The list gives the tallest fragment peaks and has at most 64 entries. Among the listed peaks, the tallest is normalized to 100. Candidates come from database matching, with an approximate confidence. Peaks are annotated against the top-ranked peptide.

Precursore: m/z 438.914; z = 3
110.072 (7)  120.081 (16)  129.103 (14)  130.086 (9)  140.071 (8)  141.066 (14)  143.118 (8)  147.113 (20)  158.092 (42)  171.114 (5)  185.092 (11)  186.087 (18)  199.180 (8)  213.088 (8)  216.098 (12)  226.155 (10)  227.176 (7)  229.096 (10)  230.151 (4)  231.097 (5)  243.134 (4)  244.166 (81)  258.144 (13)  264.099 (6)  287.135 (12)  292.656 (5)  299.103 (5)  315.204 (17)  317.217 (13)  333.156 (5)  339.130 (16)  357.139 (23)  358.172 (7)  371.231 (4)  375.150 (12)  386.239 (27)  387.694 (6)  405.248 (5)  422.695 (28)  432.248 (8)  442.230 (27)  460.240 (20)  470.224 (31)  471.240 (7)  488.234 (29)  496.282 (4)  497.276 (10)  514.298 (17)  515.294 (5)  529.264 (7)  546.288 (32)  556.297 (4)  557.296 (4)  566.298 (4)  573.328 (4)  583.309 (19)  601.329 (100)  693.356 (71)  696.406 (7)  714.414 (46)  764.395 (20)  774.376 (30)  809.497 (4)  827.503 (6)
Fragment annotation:
147.113  y1 +K
244.166  y2 +P
315.204  y3 +A
386.239  y4 +A
514.298  y5 +Q
827.503  y8 +ILS
231.097  b2 +ET
375.150  b4 +SG
488.234  b5 +I
601.329  b6 +I
714.414  b7 +L
129.103  y1-18
130.086  y1-17
226.155  y2-18
497.276  y5-17
292.656  y6-17^2
809.497  y8-18
405.248  y8-18^2
213.088  b2-18
357.139  b4-18
470.224  b5-18
583.309  b6-18
460.240  a5
573.328  a6
143.118  int GI-28
171.114  int GI
199.180  int II-28
216.098  int SQ
227.176  int II
258.144  int SGI
287.135  int SQA
358.172  int SQAA
371.231  int SGII
Interpretation: ETSGIILSQAAPK, probability 0.99
Formula: C57H99N15O20 | Matched intensity: 57% | Backbone bonds with an ion: 10 of 12 | Neutral mass: 1313.720 Da

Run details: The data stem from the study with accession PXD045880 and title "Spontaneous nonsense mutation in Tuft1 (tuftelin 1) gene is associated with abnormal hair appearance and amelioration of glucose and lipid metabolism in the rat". The sample originates from Rattus norvegicus. Sample details: strain: BXH6 recombinant inbred; material: liver; genotype: Tuft1 nonsense mutant. Digest: trypsin. Recorded with HCD fragmentation (instrument: Orbitrap Exploris 480).